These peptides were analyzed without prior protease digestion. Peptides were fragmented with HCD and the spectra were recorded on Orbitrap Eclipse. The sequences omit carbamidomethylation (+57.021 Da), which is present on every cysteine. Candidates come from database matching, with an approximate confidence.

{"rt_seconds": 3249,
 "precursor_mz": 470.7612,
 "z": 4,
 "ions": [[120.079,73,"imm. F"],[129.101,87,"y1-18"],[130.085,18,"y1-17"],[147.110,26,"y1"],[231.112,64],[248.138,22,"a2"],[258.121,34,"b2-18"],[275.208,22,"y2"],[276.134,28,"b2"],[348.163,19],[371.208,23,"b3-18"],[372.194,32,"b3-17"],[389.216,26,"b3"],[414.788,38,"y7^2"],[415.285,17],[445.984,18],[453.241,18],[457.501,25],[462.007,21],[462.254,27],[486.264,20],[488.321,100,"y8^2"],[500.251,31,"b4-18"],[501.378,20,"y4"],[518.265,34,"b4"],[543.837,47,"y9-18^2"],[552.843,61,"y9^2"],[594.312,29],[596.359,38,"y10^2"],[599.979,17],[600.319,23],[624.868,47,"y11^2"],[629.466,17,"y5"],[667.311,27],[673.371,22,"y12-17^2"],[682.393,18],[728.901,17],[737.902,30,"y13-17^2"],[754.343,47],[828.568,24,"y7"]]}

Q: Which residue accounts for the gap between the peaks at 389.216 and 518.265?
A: gap=129.049; residue=glutamate (E); residue mass=129.043

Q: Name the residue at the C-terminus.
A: The residue is lysine (K).

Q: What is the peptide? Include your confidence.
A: {"QFIENGSEFAQKLLKK": "99%"}

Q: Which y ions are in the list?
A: y1, y2, y4, y5, y7, y8, y9, y10 and y11.

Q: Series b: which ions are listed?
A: b2, b3 and b4.

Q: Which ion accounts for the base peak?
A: The peak at m/z 488.321 is assigned to y8^2, which represents the last 8 residues (FAQKLLKK), charge 2+.

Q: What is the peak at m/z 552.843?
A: At m/z 552.843: y9^2, corresponding to the last 9 residues (EFAQKLLKK), charge 2+.